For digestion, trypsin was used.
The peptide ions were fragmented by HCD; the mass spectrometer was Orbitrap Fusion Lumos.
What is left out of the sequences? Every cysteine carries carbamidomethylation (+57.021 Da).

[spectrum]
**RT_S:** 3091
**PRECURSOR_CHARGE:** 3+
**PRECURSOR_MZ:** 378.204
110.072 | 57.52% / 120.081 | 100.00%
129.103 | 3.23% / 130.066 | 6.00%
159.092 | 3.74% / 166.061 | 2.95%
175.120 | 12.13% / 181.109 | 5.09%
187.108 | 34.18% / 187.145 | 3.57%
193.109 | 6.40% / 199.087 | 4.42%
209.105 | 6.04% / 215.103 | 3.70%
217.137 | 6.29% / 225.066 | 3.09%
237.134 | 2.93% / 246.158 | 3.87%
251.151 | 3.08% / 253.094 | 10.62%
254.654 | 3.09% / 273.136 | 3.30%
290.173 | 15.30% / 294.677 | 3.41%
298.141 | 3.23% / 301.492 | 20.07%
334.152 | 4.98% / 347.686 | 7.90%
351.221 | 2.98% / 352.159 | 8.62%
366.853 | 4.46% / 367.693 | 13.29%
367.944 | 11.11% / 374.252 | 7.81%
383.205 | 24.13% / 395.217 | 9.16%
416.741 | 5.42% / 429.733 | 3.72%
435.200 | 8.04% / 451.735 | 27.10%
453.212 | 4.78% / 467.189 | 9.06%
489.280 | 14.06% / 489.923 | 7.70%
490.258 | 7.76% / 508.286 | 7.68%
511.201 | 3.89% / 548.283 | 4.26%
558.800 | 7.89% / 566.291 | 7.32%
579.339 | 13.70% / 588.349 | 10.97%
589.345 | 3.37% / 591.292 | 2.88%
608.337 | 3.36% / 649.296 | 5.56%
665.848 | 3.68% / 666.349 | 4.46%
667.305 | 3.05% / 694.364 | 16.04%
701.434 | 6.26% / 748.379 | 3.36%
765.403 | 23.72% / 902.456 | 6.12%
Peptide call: NWMLVDKAR
Confidence: probable, 90%
PTMs: none | Formula: C50H81N15O13S | Share of listed intensity explained: 11% | Bonds covered: 7 of 8 | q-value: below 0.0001
Peak identities: immonium W at 159.092, y(1) at 175.120, y(2) at 246.158, a(2) at 273.136, y(5)++ at 294.677, y(6)++ at 351.221, y(3) at 374.252, y(7)++ at 416.741, y(4) at 489.280, y(5) at 588.349, y(6) at 701.434